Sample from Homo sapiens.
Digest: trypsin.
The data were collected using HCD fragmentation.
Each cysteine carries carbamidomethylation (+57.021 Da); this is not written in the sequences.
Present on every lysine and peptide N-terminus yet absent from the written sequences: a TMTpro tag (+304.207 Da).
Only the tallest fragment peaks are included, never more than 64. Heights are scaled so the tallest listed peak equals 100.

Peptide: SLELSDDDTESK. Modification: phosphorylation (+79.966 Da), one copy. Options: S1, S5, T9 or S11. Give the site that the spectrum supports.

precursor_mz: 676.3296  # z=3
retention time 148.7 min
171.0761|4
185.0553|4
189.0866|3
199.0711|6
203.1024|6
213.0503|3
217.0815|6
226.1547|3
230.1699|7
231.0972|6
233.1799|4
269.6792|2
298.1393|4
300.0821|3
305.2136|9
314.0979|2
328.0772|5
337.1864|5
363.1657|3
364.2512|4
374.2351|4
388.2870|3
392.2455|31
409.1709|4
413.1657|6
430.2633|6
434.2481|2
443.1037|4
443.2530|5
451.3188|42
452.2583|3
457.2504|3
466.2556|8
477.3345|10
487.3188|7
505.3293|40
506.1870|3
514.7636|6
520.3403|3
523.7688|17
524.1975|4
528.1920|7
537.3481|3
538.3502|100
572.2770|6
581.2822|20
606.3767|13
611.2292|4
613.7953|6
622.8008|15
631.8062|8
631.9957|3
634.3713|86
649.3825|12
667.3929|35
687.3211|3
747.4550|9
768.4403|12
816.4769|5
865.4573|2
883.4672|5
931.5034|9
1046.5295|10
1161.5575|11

The modification is placed on S5, which gives SLELS[Phospho]DDDTESK. Agreement with b(1) at 392.2455, b(2) at 505.3293 and b(3) at 634.3713 is found for S5 but not for S1. Localization to S5 is in line with y(4) at 768.4403 and y(5) at 883.4672; localization to T9 is not. Agreement with y(2) at 538.3502, y(3) at 667.3929 and y(4) at 768.4403 is found for S5 but not for S11.

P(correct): 0.99
Matched peaks: 189.0866 (int. DT-CO), 199.0711 (int. DT-H2O), 203.1024 (int. TE-CO), 217.0815 (int. DT), 231.0972 (int. TE), 269.6792 (y(2)^2), 305.2136 (intact tag), 364.2512 (a(1)), 392.2455 (b(1)), 451.3188 (y(1)), 477.3345 (a(2)), 487.3188 (b(2)-H2O), 505.3293 (b(2)), 520.3403 (y(2)-H2O), 538.3502 (y(2)), 606.3767 (a(3)), 634.3713 (b(3)), 649.3825 (y(3)-H2O), 667.3929 (y(3)), 747.4550 (b(4)), 768.4403 (y(4)), 816.4769 (b(5)-H3PO4), 865.4573 (y(5)-H2O), 883.4672 (y(5)), 931.5034 (b(6)-H3PO4), 1046.5295 (b(7)-H3PO4), 1161.5575 (b(8)-H3PO4)